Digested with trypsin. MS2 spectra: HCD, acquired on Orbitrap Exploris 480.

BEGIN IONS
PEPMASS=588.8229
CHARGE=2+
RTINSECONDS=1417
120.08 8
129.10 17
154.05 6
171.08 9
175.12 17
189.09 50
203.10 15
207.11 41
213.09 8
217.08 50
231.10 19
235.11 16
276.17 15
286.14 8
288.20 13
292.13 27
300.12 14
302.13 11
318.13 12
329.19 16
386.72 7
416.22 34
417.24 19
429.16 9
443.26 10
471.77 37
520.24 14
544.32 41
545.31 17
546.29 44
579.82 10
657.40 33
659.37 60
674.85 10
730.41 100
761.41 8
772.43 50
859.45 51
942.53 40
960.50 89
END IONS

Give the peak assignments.
ion	m/z
y1 +R	175.12
y3 +PG	329.19
y4 +S	416.22
y5 +K	544.32
y6 +I	657.40
y7 +D	772.43
y7(2+)	386.72
y8(2+) +L	443.26
y9 +G	942.53
y9(2+)	471.77
b2 +SF	235.11
b3 +G	292.13
b5 +LD	520.24
b7 +IK	761.41
a2	207.11
prec-18(2+)	579.82
int GLD	286.14
imm(F)	120.08

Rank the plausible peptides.
SFGLDIKSPGR (0.99)
Likely also present: SETEALEELR, 2+, precursor 588.79. Ions: b2 217.08, y2 288.20, b3 318.13, y3 417.24, y4 546.29, y5 659.37, y6 730.41, y7 859.45, y8 960.50